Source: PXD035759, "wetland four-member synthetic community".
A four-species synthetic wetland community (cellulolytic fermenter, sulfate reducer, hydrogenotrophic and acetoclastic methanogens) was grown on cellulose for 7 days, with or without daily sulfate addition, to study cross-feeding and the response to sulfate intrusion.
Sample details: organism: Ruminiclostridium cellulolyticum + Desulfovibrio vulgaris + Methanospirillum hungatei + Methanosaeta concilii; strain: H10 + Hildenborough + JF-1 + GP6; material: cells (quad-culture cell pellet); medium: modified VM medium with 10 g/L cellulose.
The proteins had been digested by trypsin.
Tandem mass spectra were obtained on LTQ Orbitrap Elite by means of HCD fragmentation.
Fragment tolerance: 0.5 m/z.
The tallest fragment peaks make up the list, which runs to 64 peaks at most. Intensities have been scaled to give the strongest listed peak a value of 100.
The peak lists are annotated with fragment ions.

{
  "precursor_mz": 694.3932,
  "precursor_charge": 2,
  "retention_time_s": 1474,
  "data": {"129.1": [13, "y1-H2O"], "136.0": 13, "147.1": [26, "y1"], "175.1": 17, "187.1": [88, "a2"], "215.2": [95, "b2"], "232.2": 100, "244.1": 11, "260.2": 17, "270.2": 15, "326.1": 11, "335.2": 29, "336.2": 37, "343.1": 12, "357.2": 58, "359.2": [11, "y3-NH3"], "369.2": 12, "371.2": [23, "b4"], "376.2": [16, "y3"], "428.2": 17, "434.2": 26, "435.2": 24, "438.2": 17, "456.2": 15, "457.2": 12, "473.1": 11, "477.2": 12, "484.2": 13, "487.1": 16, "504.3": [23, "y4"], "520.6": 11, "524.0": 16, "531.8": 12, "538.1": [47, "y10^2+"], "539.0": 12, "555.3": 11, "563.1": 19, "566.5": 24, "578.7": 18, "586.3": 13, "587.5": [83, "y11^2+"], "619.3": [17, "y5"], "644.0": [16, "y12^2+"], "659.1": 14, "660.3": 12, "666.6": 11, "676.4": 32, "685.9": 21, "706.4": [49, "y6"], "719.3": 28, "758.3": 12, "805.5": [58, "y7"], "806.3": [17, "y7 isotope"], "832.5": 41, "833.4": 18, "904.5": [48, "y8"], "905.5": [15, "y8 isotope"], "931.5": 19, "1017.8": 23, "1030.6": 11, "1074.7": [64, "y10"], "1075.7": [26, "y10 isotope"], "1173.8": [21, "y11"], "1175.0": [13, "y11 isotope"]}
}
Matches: {"TLVGIVVSDKNDK": 0.99}
Calculated monoisotopic mass: 1386.7718 Da
Share of listed intensity explained: 47%
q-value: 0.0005
Residues whose order the peaks leave open: N11-D12